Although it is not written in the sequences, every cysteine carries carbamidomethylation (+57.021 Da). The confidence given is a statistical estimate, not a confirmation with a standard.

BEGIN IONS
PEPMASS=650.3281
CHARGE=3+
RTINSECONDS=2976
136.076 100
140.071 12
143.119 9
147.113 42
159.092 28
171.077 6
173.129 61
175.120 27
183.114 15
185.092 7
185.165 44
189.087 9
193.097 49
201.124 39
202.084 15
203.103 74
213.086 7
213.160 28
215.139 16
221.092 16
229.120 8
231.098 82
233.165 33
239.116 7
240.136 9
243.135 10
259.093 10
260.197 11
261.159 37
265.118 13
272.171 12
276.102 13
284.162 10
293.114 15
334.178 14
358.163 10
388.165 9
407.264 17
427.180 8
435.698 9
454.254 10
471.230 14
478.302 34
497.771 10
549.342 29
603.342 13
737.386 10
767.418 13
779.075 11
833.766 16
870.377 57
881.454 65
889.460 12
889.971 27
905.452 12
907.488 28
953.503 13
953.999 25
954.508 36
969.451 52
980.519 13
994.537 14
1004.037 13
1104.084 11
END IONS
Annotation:
  147.11 y1
  260.20 y2
  407.26 y3
  478.30 y4
  549.34 y5
  881.45 y8
  980.52 y9
  276.10 b3
  870.38 b8
  435.70 b8(2+)
  969.45 b9
  427.18 b8-17(2+)
  905.45 b9-64
  388.17 internal NMAA
Plausible peptides:
1) GAM[+15.9949]LTHENVVSNMAAFLK 99%
Molecular formula: C84H137N23O26S2
Error: +4.0 ppm
Backbone bonds with an ion: 9 of 17
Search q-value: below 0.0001
Source protein: Long-chain-fatty-acid--CoA ligase 5 (Acsl5, Q8JZR0)
Species: Mus musculus
Order not fixed by the main ion series: G1-M3, L4-N8, S11-M13

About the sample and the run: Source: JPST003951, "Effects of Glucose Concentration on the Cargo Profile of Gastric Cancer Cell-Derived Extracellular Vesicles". Biological source: Mus musculus. The peptides come from proteins digested with trypsin. Source instrument: Q Exactive.